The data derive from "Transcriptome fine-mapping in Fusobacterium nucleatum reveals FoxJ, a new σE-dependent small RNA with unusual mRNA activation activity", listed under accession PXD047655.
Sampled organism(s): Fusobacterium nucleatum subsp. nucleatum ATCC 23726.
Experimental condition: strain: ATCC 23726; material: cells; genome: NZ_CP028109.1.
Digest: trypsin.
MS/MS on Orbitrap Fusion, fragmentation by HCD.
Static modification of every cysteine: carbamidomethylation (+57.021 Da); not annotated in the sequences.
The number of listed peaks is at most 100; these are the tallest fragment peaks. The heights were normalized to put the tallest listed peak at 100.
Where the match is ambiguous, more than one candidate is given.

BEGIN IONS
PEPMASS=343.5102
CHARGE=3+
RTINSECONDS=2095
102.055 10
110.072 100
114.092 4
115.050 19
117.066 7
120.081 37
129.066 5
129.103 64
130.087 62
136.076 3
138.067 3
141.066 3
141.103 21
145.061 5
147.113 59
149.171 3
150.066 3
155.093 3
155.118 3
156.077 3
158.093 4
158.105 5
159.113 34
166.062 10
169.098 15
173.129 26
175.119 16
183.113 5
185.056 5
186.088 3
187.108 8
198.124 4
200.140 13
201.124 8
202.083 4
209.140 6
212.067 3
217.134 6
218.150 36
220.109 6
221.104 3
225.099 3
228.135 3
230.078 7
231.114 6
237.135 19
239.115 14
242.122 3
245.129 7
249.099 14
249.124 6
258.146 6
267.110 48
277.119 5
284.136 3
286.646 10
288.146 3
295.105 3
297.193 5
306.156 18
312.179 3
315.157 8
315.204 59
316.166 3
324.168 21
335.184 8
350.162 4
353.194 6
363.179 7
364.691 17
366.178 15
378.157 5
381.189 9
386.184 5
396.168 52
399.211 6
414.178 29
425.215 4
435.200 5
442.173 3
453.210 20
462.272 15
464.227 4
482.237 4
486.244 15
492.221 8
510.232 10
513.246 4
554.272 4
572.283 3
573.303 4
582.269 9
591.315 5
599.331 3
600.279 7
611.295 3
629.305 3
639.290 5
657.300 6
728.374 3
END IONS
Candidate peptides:
1. GGSVHEFPAK (0.99)
Mods: none
Calculated monoisotopic mass: 1027.5087 Da
Bonds covered: 8 of 9
Protein: D-alanine--D-alanine ligase (ddl, Q8RDQ4)
Residues whose order the peaks leave open: none
Interpreted peaks:
immonium E	102.06
immonium H	110.07
b2+	115.05
immonium F	120.08
y1-H2O+	129.10
y1-NH3+	130.09
y1+	147.11
y3++	158.11
y2-H2O+	200.14
y2-NH3+	201.12
b3+	202.08
y2+	218.15
y3-H2O+	297.19
internal SVH-H2O	306.16
y3+	315.20
internal FPA	316.17
internal SVH	324.17
y6++	364.69
internal VHE	366.18
internal GSVH	381.19
internal HEF-H2O	396.17
internal HEF	414.18
internal SVHE	453.21
y4+	462.27
internal VHEF	513.25
y5-H2O+	573.30
y5+	591.32
y6+	728.37